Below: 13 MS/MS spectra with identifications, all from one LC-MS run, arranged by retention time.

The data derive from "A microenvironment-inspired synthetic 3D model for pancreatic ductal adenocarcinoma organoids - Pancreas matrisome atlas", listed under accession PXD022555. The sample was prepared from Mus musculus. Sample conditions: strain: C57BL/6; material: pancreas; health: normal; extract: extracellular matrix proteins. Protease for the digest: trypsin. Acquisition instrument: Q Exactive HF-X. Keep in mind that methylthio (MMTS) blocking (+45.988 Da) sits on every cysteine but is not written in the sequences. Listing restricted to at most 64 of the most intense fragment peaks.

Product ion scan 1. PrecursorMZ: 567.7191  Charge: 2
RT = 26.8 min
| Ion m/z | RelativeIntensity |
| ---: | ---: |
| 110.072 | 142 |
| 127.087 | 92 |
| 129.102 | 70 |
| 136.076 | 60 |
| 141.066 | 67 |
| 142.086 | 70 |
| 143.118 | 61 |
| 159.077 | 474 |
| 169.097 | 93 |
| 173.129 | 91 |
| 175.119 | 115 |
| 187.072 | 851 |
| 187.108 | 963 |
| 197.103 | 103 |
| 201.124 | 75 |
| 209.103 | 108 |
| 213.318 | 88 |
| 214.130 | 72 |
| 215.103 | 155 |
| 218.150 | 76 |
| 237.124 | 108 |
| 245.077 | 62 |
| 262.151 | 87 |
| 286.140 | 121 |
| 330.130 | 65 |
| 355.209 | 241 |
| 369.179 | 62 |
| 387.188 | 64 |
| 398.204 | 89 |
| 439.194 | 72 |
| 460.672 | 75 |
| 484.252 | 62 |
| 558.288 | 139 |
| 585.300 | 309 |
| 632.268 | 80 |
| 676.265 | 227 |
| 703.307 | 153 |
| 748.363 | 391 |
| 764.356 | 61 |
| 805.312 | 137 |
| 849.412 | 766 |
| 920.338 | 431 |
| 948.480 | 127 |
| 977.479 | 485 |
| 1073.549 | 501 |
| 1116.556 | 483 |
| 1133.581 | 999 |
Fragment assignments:
  175.12 y1
  262.15 y2
  676.27 y5
  805.31 y6
  920.34 y7
  460.67 y7++
  215.10 b2
  330.13 b3
  187.11 a2
  110.07 imm H
Proposed peptide: DVDECQHSR
How sure: 0.99
Alternative assignments: n/a
Taxon: Mus musculus
Likely interfering peptide: DAVTYTEHAK/2 at m/z 567.78, with b2 187.07, y2 218.15, b3 286.14, y3 355.21, b4 387.19, y4 484.25, y5 585.30, y6 748.36, y7 849.41, y8 948.48

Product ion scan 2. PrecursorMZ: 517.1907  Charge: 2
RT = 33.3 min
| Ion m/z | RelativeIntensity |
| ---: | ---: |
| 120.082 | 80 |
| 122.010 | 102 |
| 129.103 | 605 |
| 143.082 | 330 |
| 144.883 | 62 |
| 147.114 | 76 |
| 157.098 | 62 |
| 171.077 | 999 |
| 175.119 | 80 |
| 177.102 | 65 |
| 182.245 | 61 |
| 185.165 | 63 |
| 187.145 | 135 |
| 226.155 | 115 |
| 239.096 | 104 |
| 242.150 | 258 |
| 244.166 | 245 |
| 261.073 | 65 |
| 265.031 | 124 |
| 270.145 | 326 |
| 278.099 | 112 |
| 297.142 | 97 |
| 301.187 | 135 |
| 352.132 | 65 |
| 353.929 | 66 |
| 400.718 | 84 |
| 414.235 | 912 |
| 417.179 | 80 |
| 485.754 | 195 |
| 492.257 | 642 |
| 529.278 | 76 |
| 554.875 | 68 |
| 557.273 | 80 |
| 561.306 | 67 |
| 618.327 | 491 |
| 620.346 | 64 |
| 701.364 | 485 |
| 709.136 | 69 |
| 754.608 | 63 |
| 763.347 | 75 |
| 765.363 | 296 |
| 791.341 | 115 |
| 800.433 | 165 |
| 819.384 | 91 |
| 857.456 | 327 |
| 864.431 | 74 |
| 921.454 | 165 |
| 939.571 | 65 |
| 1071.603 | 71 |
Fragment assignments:
  175.12 y1
  492.26 y4
  620.35 y5
  265.03 b2
  122.01 a1
Proposed peptide: CDCKPGYR
How sure: 0.90
Alternative assignments: n/a
Taxon: Mus musculus

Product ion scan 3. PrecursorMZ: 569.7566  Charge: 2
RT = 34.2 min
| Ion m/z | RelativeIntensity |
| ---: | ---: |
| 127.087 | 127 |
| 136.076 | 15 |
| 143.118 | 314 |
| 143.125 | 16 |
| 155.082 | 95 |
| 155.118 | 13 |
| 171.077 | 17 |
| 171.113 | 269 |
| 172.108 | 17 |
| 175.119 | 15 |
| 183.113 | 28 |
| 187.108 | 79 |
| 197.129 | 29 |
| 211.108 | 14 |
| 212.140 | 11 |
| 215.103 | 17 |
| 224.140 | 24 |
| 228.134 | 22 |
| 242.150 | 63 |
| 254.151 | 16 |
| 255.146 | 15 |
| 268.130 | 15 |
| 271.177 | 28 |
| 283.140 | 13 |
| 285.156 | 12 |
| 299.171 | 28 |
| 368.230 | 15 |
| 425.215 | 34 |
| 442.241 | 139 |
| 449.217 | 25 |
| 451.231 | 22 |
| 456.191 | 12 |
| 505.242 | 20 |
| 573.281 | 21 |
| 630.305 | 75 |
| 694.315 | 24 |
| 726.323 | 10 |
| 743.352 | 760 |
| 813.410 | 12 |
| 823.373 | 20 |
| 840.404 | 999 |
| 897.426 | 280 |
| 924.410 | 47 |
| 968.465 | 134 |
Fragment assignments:
  175.12 y1
  451.23 y3
  694.32 y5
  924.41 y7
  215.10 b2
  187.11 a2
Proposed peptide: DVTEQDFER
How sure: 0.90
Alternative assignments: n/a
Taxon: Mus musculus

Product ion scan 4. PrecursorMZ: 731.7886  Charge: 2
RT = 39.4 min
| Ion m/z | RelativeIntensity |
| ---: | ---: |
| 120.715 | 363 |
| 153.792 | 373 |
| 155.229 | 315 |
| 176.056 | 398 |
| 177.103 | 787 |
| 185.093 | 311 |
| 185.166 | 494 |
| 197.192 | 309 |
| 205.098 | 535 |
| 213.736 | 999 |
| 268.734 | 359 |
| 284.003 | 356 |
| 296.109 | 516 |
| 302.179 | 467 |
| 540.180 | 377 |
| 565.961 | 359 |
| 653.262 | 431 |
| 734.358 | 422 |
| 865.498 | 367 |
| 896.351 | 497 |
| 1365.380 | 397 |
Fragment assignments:
  296.11 y2
  540.18 y4
  653.26 y5
  896.35 y8
  205.10 b2
  177.10 a2
Proposed peptide: GFM[+15.9949]TNGADIDECK
How sure: 0.90
Alternative assignments: n/a
Taxon: Mus musculus

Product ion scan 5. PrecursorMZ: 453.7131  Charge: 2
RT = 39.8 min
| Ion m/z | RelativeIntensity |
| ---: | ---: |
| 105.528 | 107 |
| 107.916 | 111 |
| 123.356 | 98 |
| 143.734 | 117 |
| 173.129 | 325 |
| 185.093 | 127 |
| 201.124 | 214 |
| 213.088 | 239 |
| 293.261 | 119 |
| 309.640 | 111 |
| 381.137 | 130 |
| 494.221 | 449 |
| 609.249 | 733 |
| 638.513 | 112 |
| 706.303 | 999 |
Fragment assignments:
  381.14 y3
  494.22 y4
  609.25 y5
  706.30 y6
  201.12 b2
  173.13 a2
  185.09 internal-SP
  213.09 internal-PD
Proposed peptide: ISPDLCGR
How sure: 0.99
Alternative assignments: n/a
Taxon: Mus musculus

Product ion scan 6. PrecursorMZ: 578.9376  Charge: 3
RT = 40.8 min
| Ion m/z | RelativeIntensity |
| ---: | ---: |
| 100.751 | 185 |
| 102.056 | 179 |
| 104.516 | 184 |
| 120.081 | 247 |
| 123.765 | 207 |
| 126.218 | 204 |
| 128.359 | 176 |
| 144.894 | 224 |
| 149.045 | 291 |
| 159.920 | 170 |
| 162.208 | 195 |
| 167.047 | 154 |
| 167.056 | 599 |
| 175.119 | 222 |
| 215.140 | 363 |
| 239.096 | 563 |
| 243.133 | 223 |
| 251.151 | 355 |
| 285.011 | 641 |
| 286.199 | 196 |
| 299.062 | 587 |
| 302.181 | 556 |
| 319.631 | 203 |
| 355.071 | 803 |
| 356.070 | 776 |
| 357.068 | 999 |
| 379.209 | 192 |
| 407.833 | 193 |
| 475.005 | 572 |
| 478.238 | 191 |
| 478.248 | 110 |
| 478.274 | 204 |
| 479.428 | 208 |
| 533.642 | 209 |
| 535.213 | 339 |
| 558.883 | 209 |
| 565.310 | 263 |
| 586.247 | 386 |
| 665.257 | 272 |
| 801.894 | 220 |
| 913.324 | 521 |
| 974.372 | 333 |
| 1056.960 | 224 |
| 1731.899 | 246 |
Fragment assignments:
  175.12 y1
  586.25 y4
  974.37 y8
  251.15 b2
  379.21 b3
  478.27 b4
  565.31 b5
  102.06 imm E
Proposed peptide: LHQVSPVDSGEYVCR
How sure: 0.90
Alternative assignments: n/a
Taxon: Mus musculus

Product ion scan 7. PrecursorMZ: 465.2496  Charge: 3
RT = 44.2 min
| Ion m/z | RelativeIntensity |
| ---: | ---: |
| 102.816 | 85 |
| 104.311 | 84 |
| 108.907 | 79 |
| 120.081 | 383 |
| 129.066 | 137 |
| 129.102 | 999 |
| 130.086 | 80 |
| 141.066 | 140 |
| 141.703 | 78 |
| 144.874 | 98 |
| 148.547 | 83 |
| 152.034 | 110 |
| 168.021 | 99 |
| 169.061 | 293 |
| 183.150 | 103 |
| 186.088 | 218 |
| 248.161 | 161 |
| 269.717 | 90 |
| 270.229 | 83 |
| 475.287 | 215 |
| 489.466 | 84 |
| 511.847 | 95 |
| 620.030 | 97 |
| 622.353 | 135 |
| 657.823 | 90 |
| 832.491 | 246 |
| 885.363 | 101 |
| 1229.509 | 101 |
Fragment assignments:
  248.16 y2
  475.29 y5
  622.35 y6
  832.49 y8
  186.09 b2
  129.10 y1-H2O
  130.09 y1-NH3
  169.06 b2-NH3
  120.08 imm F
Proposed peptide: GQCVKPLFGAVTK
How sure: 0.90
Alternative assignments: n/a
Taxon: Mus musculus

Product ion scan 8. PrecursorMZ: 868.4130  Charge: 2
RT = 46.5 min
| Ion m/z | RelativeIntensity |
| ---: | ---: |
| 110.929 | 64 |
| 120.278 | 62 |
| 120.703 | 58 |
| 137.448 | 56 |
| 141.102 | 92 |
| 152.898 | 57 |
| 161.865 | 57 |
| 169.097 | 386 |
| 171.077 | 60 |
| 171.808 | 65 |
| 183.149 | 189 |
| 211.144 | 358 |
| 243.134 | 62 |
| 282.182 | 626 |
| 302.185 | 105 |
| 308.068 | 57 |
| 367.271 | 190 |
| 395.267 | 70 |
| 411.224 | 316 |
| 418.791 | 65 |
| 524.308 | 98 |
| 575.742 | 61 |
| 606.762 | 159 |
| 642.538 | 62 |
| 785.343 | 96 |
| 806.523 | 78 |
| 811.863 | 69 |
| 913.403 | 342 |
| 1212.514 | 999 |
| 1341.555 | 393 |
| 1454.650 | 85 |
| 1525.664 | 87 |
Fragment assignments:
  785.34 y6
  913.40 y7
  1212.51 y10
  606.76 y10++
  1341.56 y11
  1454.65 y12
  1525.66 y13
  811.86 y14++
  211.14 b2
  282.18 b3
  395.27 b4
  524.31 b5
  183.15 a2
  367.27 a4
  141.10 internal-PA-CO
  169.10 internal-PA
  243.13 internal-IE
  411.22 internal-PAIE
Proposed peptide: LPAIEPSDQGQYLCR
How sure: 0.99
Alternative assignments: n/a
Taxon: Mus musculus

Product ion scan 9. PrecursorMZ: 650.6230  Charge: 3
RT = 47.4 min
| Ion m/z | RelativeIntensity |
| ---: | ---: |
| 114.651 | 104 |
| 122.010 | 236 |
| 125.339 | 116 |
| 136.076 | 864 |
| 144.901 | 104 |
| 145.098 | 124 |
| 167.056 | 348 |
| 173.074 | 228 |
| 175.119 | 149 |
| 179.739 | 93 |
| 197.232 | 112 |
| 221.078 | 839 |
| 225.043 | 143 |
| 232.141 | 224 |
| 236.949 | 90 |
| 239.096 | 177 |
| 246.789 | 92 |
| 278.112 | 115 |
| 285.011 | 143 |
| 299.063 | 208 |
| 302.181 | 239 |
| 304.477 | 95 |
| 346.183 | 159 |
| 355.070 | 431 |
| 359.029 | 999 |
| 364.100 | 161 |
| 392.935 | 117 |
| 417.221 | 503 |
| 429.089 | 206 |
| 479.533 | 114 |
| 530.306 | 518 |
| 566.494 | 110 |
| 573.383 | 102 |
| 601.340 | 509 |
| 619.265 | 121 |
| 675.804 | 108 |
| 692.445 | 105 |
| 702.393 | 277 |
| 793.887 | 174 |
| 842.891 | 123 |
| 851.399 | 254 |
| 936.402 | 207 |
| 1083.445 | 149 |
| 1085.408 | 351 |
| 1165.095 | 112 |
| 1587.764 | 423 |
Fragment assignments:
  175.12 y1
  232.14 y2
  346.18 y3
  417.22 y4
  530.31 y5
  601.34 y6
  702.39 y7
  793.89 y14++
  851.40 y15++
  364.10 b3
  619.27 b5
  936.40 b8
  1085.41 b9
  842.89 y15-NH3++
  122.01 a1
  221.08 a2
  136.08 imm Y
Proposed peptide: CVDVRPGYCYTALANGR
How sure: 0.99
Alternative assignments: n/a
Taxon: Mus musculus

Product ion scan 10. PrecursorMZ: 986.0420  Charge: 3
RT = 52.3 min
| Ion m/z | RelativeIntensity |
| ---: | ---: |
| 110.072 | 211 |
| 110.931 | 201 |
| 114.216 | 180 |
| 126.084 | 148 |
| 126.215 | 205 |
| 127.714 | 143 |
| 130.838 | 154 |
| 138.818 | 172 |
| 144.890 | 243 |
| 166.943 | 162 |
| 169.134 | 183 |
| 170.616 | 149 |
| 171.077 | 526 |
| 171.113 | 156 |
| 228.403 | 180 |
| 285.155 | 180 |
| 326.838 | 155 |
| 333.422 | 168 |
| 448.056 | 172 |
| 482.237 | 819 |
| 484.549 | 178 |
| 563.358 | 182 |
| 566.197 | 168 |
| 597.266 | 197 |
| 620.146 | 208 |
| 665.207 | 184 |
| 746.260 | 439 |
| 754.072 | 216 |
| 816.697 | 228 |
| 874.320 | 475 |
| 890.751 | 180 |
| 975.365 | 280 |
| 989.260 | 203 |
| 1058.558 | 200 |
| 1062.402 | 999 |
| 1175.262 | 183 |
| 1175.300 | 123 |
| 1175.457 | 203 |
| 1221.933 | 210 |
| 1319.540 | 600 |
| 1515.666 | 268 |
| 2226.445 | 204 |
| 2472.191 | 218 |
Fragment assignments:
  482.24 y4
  597.27 y5
  746.26 y6
  874.32 y7
  975.37 y8
  1062.40 y9
  1319.54 y12
  1515.67 y14
  171.11 b2
  285.16 b3
  620.15 internal-PCHCS
  110.07 imm H
Proposed peptide: LGNTEACSPCHCSPVGSLSTQCDSYGR
How sure: 0.90
Alternative assignments: n/a
Taxon: Mus musculus

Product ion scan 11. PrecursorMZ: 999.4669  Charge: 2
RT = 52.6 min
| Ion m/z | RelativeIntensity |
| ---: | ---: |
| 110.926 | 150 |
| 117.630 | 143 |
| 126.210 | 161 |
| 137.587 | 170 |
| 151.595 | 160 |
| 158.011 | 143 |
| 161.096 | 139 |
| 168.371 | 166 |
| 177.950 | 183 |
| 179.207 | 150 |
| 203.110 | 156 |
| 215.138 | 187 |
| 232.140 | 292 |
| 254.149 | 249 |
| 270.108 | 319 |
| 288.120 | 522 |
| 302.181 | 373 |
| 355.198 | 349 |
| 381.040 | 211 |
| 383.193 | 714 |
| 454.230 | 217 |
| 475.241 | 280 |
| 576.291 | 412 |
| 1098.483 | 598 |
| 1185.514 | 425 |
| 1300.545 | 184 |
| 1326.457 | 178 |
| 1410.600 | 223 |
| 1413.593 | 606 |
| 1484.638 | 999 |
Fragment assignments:
  232.14 y2
  475.24 y4
  576.29 y5
  1098.48 y9
  1185.51 y10
  1413.59 y12
  1484.64 y13
  288.12 b3
  270.11 b3-H2O
  383.19 b4-H2O
  215.14 internal-TI
Proposed peptide: EGTILANNSPCYITGWGR
How sure: 0.90
Alternative assignments: n/a
Taxon: Mus musculus

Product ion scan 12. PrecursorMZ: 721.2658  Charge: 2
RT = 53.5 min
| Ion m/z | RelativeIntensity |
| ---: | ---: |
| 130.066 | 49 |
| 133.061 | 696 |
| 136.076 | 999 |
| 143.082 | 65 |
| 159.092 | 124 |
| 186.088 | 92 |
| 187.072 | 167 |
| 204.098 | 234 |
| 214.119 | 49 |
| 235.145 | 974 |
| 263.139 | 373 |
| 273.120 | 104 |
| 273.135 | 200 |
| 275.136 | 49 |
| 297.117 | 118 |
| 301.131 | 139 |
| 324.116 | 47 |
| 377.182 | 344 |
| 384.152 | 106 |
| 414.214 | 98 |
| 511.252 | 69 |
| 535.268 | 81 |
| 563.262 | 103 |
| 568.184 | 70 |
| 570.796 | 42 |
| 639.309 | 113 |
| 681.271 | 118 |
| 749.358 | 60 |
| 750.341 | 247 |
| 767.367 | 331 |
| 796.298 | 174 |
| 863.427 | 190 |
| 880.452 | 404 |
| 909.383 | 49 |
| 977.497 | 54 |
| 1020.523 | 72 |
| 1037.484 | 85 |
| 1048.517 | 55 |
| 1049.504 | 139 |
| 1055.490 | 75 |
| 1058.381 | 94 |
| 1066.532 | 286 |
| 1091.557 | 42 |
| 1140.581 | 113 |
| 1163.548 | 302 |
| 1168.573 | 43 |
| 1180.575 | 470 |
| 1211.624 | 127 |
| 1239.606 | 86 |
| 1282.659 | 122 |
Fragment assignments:
  324.12 y2
  568.18 y4
  681.27 y5
  796.30 y6
  909.38 y7
  1058.38 y8
  384.15 b4
Proposed peptide: [-17.0265]-QSGQCLDIDECR
How sure: 0.90
Alternative assignments: n/a
Taxon: Mus musculus

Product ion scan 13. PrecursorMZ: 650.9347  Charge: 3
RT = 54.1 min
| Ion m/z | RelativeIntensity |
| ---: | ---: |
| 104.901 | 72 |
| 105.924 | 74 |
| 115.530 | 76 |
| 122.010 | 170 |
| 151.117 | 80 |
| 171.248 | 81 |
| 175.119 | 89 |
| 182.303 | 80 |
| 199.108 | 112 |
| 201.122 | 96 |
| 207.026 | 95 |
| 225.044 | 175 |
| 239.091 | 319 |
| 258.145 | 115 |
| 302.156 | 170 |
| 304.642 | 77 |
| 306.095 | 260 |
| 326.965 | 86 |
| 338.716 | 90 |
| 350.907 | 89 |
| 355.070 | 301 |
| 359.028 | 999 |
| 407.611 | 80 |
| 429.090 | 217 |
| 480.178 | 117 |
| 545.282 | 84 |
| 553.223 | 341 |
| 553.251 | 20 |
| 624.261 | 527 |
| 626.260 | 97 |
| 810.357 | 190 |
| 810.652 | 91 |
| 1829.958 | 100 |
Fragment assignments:
  175.12 y1
  553.22 y5
  624.26 y6
  810.36 y8
  207.03 b2
  306.10 b3
  122.01 a1
  258.15 internal-AVS
  302.16 internal-VMA
Proposed peptide: CGVMAVSGLCQSVAASCAR
How sure: 0.90
Alternative assignments: n/a